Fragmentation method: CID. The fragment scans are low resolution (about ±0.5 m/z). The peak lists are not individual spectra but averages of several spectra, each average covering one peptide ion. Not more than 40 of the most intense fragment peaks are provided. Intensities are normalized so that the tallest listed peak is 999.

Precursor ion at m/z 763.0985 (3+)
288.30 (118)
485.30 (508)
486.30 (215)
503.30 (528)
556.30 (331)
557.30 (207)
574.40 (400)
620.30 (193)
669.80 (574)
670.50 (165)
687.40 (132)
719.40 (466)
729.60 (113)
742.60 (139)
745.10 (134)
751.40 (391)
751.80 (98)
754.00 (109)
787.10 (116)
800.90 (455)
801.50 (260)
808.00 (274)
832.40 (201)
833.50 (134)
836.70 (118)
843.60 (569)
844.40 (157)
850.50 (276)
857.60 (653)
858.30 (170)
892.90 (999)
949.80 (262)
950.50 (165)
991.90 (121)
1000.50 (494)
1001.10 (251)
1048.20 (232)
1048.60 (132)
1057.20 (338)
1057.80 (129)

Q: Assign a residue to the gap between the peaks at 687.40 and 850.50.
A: A difference of 163.10 is observed; it matches tyrosine (Y), residue mass 163.06.

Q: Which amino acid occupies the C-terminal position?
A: R = arginine.

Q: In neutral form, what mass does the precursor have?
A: The neutral mass is 2286.274 Da, from (m/z − 1.00728) × 3.

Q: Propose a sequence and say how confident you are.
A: IFSSHLQDVLVVVYLANTLR
Chance of being right: 99%
Close rivals: none

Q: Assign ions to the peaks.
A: 288.30 is y2, 503.30 is y4, 574.40 is y5 or y10²⁺, 620.30 is b11²⁺, 669.80 is b12²⁺, 687.40 is y6, 719.40 is b13²⁺, 800.90 is b14²⁺, 832.40 is y7-H2O, 833.50 is y7-H2O isotope, 850.50 is y7, 857.60 is b15²⁺, 892.90 is b16²⁺, 950.50 is b17²⁺, 1000.50 is b18²⁺, 1048.20 is b19-H2O²⁺, 1048.60 is y9, 1057.20 is b19²⁺

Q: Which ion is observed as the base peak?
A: m/z 892.90 is b16²⁺: the first 16 residues (IFSSHLQDVLVVVYLA), charge 2+.

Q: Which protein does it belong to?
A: Eukaryotic translation initiation factor 3 subunit F (eif3f, O43060), residues 270 to 289.